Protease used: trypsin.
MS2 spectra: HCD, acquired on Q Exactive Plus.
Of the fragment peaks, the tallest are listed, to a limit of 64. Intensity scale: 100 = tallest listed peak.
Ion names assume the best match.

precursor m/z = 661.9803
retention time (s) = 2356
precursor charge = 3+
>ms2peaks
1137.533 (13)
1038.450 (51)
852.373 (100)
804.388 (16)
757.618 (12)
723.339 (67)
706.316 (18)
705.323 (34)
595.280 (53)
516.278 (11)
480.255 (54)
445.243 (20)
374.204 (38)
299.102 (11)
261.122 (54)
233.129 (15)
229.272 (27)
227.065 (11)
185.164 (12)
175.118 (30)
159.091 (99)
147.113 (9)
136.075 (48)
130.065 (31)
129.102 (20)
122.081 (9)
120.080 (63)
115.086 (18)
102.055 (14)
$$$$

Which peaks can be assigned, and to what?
{"175.118": "y1 +R", "480.255": "y4 +SFA", "595.280": "y5 +D", "723.339": "y6 +Q", "852.373": "y7 +E", "1038.450": "y8 +W", "1137.533": "y9 +V", "516.278": "b5", "705.323": "y6-H2O", "706.316": "y6-NH3", "115.086": "a2", "233.129": "internal PY-CO", "261.122": "internal PY", "374.204": "internal PYI", "445.243": "internal APYI", "102.055": "immonium E", "120.080": "immonium F", "136.075": "immonium Y", "159.091": "immonium W"}

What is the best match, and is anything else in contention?
AAPYIAMEVWEQDSFAR [99%]

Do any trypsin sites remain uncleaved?
None.

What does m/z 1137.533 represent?
mz=1137.533; ion=y9; description=the last 9 residues (VWEQDSFAR), charge 1+

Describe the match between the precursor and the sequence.
The calculated m/z comes out at 661.9805, for an error of -0.3 ppm.